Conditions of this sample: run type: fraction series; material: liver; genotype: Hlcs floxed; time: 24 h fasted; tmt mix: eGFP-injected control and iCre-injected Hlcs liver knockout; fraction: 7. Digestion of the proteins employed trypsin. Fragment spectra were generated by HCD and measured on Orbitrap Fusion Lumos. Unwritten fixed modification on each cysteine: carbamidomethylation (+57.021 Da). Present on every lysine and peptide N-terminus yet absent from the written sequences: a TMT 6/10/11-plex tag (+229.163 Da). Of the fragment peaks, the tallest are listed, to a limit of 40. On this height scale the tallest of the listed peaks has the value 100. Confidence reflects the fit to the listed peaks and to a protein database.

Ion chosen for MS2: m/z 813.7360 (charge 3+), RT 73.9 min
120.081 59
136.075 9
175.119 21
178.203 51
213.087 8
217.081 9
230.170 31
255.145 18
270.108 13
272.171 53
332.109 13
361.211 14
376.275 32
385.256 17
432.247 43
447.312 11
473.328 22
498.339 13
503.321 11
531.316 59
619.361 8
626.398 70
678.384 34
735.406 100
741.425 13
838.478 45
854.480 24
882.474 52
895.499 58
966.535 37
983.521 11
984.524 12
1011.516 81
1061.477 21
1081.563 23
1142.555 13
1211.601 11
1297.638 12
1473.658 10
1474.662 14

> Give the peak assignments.
175.119 is y1 +R; 272.171 is y2 +P; 385.256 is y3 +L; 498.339 is y4 +L; 626.398 is y6 +GA; 741.425 is y7 +D; 838.478 is y8 +P; 895.499 is y9 +G; 966.535 is y10 +A; 1081.563 is y11 +D; 1297.638 is y13 +SE; 361.211 is b1 +M; 432.247 is b2 +A; 531.316 is b3 +V; 678.384 is b4 +F; 735.406 is b5 +G; 882.474 is b6 +F; 1011.516 is b7 +E; 1142.555 is b8 +M; 1473.658 is b11 +SED; 255.145 is y2-NH3; 503.321 is a3; 854.480 is a6; 983.521 is a7; 213.087 is int. PD; 217.081 is int. SE; 270.108 is int. GPD; 332.109 is int. SED; 120.081 is Imm-F; 230.170 is whole tag; 984.524 is a7 13C; 1474.662 is b11 13C

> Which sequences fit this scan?
MAVFGFEMSEDAGPDGALLPR - 99%

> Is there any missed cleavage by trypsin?
No.

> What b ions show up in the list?
b1, b2, b3, b4, b5, b6, b7, b8 and b11.